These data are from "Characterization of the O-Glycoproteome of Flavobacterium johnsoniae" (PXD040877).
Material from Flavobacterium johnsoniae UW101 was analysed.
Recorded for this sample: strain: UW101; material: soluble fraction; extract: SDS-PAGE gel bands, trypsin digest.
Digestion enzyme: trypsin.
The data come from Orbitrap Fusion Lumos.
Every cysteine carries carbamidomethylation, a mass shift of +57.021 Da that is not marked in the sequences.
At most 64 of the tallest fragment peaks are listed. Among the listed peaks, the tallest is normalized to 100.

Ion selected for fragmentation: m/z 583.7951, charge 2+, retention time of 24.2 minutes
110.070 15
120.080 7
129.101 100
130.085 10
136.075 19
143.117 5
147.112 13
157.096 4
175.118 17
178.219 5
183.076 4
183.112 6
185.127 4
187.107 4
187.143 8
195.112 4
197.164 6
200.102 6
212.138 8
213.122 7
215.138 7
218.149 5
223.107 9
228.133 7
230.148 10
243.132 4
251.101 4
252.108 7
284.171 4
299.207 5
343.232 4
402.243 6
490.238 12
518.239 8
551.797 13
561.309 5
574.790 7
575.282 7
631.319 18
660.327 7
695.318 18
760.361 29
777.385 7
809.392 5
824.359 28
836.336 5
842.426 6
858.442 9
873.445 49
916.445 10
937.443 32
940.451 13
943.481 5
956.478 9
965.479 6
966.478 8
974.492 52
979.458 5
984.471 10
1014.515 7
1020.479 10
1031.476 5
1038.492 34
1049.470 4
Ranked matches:
  KTIELMM[+15.9949]ER (0.60)
  KTIELM[+15.9949]MER (0.40)
These differ only in where the modification sits.
Protein match: HAD-superfamily hydrolase, subfamily IA, variant 3 (Fjoh_0350, A5FN28) | Position in protein: 116-124 | Taxon: Flavobacterium johnsoniae
Annotated peaks, taking the likeliest candidate: y1 175.118 | b2-H2O 212.138 | b2-NH3 213.122 | b2 230.148 | b3 343.232 | y4-CH4SO 518.239 | precursor-CH4SO++ 551.797 | precursor-H2O++ 574.790 | precursor-NH3++ 575.282 | y5-CH4SO 631.319 | y5 695.318 | y6-CH4SO 760.361 | y6 824.359 | y7-CH4SO 873.445 | y7 937.443 | y8-CH4SO 974.492 | y8-H2O 1020.479 | y8 1038.492